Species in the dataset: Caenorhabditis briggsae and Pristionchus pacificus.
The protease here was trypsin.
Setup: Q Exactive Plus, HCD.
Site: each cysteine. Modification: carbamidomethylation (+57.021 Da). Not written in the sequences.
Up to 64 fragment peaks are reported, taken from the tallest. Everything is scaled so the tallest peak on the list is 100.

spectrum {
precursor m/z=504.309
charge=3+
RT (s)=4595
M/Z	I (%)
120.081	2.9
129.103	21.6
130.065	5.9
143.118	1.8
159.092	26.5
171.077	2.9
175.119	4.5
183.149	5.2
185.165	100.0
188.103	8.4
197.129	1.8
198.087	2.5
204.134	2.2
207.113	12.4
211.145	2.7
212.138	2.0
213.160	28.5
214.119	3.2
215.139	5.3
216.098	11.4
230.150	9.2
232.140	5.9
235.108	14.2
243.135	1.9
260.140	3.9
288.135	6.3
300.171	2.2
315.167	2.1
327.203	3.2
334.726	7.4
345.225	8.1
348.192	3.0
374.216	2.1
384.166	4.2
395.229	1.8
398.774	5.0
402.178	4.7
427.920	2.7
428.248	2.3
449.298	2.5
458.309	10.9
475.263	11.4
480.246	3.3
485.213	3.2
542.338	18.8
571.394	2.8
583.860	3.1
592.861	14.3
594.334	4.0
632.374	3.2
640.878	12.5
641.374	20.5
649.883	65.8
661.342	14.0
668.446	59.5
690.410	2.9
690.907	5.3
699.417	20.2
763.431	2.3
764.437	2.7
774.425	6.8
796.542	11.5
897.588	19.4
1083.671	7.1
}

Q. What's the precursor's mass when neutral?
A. 1509.905 Da, found by subtracting 1.00728 from the m/z and multiplying the difference by 3.

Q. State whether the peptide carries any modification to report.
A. No modifications to list.

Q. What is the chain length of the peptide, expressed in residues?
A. The peptide has 13 residues.

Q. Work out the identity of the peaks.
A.
y(1)	175.12
y(2)	232.14
y(3)	345.23
y(4)	458.31
y(5)	571.39
y(6)	668.45
y(6)++	334.73
y(7)	796.54
y(7)++	398.77
y(8)	897.59
y(8)++	449.30
y(9)	1083.67
y(9)++	542.34
y(10)++	592.86
y(11)++	649.88
y(12)++	699.42
b(2)	213.16
b(3)	327.20
b(4)	428.25
y(11)-H2O++	640.88
y(11)-NH3++	641.37
y(12)-H2O++	690.41
y(12)-NH3++	690.91
a(2)	185.17
int(PI-CO)	183.15
int(NT-CO)	188.10
int(NT-H2O)	198.09
int(PI)	211.15
int(TK-H2O)	212.14
int(VN)	214.12
int(NT)	216.10
int(TK)	230.15
int(TW-CO)	260.14
int(TW)	288.14
int(VNT)	315.17
int(NTW-H2O)	384.17
int(NTW)	402.18
imm W	159.09

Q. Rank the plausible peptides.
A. LVNTWTKPIIIGR
Conf.: 99%
Competing matches: none close
Another precursor seems to contribute: SFLWTAAGR [z=2] - b(2) 235.11, b(3) 348.19, y(4) 374.22, y(5) 475.26, y(6) 661.34, y(7) 774.43